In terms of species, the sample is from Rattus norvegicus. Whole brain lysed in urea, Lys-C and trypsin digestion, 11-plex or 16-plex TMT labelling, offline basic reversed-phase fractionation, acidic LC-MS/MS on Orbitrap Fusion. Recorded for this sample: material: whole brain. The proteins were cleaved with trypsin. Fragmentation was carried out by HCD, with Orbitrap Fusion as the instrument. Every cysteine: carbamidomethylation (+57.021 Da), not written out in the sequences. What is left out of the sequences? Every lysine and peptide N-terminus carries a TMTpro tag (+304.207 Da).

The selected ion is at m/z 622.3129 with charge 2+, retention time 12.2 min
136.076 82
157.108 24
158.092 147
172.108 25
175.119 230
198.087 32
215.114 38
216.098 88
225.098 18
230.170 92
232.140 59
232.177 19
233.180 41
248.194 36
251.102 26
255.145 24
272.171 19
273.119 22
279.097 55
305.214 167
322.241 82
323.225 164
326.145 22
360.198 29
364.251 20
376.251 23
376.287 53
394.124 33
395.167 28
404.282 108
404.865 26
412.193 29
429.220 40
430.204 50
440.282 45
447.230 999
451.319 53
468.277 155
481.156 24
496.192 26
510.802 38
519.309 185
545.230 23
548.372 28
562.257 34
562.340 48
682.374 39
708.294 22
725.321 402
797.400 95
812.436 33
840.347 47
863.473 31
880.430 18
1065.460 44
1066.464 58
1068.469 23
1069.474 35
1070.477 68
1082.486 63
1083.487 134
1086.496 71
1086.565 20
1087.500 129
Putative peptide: VDYDSQGR
Estimated probability: 99%
Modified residues: only the fixed ones | Chemical formula: C46[13C]7H83N13[15N]2O19 | Calculated mass: 1242.6165 Da | Precursor error: -4.2 ppm | Explained intensity: 64% | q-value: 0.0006 | Protein match: Teneurin transmembrane protein 3 (Tenm3, A0ABK0M886) | Measured neutral mass: 1242.611 Da | Order taken from the database: none
Ions assigned: y4 (447.230), y6 (725.321), y1 (175.119), b2 (519.309), intact tag (305.214), y1-NH3 (158.092), b1 (404.282), b4 (797.400), internal SQ (216.098), immonium Y (136.076), y2 (232.140), internal DY (279.097), a1 (376.287), y4-NH3 (430.204), y7 (840.347), y4-H2O (429.220), b3 (682.374), y2-NH3 (215.114), y5 (562.257), internal DYD (394.124), internal SQ-H2O (198.087), y3 (360.198), internal DY-CO (251.102), internal DYDS (481.156), y1-H2O (157.108), y5-NH3 (545.230), y5-NH3²⁺ (273.119), y6-NH3 (708.294)